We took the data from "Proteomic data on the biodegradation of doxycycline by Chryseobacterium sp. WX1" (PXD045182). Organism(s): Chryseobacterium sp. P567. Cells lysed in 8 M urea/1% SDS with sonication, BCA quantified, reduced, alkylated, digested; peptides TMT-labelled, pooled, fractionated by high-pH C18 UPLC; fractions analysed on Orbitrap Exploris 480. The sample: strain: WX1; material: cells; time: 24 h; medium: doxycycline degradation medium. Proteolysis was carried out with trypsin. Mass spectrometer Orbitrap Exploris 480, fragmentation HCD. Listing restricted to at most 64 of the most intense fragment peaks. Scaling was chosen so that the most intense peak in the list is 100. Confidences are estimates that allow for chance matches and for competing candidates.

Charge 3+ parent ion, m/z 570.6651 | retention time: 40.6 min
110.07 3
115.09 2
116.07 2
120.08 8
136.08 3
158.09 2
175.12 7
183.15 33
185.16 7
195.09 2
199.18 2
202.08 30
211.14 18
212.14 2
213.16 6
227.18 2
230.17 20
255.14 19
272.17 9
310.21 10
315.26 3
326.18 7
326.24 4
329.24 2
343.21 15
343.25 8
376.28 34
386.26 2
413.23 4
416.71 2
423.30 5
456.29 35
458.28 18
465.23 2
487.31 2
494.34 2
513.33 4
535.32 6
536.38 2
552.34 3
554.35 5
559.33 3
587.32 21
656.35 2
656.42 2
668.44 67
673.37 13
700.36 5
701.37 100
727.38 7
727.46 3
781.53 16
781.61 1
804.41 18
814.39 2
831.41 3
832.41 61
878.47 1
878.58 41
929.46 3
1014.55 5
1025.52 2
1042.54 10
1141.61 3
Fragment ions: 175.12 -> y1 +R | 272.17 -> y2 +P | 343.21 -> y3 +A | 456.29 -> y4 +I | 668.44 -> y6 +VI | 781.53 -> y7 +I | 878.58 -> y8 +P | 343.25 -> b1 +(tmt)-I | 458.28 -> b2 +D | 587.32 -> b3 +E | 701.37 -> b4 +N | 832.41 -> b5 +M | 929.46 -> b6 +P | 1042.54 -> b7 +I | 1141.61 -> b8 +V | 158.09 -> y1-NH3 | 255.14 -> y2-NH3 | 326.18 -> y3-NH3 | 552.34 -> y5-NH3 | 814.39 -> b5-H2O | 1025.52 -> b7-NH3 | 315.26 -> a1 | 559.33 -> a3 | 673.37 -> a4 | 804.41 -> a5 | 1014.55 -> a7 | 183.15 -> PI-CO internal | 185.16 -> IV-CO internal | 199.18 -> II-CO internal | 211.14 -> PI internal | 213.16 -> IV internal | 227.18 -> II internal | 310.21 -> PIV internal | 326.24 -> IVI internal | 423.30 -> PIVI internal | 536.38 -> PIVII internal | 230.17 -> tag ion
Candidate peptides: {"(tmt)-IDENMPIVIIAPR": 0.99}
PTMs: a TMT 6/10/11-plex tag on the N-terminus | Matched intensity: 81% | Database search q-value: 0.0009 | From protein: Glutamine--fructose-6-phosphate aminotransferase [isomerizing] (glmS, A0A411DPV4)